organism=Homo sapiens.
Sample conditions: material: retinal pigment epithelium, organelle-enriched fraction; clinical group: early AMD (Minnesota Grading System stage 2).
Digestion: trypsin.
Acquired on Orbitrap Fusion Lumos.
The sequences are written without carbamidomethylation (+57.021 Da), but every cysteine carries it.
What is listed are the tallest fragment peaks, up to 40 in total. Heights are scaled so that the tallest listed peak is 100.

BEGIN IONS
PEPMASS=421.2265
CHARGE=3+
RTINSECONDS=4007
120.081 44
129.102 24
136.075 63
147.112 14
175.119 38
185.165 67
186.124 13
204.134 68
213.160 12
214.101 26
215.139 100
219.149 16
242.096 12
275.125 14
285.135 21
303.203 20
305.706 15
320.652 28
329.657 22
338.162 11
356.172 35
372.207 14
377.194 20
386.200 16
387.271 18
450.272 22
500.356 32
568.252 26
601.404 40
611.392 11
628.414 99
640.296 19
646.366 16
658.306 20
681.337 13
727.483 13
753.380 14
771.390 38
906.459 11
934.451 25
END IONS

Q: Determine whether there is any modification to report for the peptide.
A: No modifications to list.

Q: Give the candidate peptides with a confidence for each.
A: HHGPQTLYLPV
Certainty: near certain, 99%

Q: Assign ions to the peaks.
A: 136.075 is immonium Y; 215.139 is y2; 275.125 is b2; 320.652 is b6-H2O^2; 329.657 is b6^2; 377.194 is b7-H2O^2; 386.200 is b7^2; 640.296 is b6-H2O; 658.306 is b6; 753.380 is b7-H2O; 771.390 is b7; 906.459 is a8; 934.451 is b8

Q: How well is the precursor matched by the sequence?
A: The theoretical m/z is 421.2278, which gives an error of -3.0 ppm.